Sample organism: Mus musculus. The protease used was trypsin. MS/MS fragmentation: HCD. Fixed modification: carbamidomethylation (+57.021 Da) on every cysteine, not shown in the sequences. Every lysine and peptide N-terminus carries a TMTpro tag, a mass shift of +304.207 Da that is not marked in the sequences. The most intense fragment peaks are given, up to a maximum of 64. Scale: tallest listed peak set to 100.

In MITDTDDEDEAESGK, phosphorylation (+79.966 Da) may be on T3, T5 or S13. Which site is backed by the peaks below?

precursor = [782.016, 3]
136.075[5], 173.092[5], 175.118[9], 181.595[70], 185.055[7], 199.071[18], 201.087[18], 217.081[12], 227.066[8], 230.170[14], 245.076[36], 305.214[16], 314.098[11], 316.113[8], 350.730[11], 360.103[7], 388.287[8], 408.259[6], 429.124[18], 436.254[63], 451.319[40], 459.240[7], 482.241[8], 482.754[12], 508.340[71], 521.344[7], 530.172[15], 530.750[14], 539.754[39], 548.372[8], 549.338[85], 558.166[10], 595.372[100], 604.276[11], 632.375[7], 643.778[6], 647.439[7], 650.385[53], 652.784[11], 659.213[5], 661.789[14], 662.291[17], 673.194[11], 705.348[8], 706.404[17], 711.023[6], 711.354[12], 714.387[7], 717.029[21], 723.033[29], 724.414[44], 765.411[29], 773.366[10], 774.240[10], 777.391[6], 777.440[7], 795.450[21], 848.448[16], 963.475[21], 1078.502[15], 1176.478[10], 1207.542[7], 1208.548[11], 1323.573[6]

The answer is T5, corresponding to MITDT(ph)DDEDEAESGK. It is T5, and not T3, that fits b3+ at 650.385 and b4+ at 765.411. y3+ at 595.372, y4+ at 724.414 and y5+ at 795.450 can be explained by T5 but not by S13.

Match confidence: very strong, 99%
Fragment assignments: 595.37 y3+ | 549.34 b2+ | 508.34 y2+ | 436.25 b1+ | 650.39 b3+ | 724.41 y4+ | 451.32 y1+ | 245.08 DE internal | 765.41 b4+ | 963.48 b6-H3PO4+ | 795.45 y5+ | 201.09 EA internal | 199.07 TD-H2O internal | 706.40 y4-H2O+ | 305.21 intact tag | 848.45 b5-H3PO4+ | 1078.50 b7-H3PO4+ | 217.08 TD internal | 1176.48 b7+ | 227.07 DE-H2O internal | 316.11 DEA internal | 632.38 b3-H2O+ | 1207.54 b8-H3PO4+ | 360.10 DDE internal | 521.34 a2+ | 777.44 y5-H2O+ | 408.26 a1+ | 173.09 EA-CO internal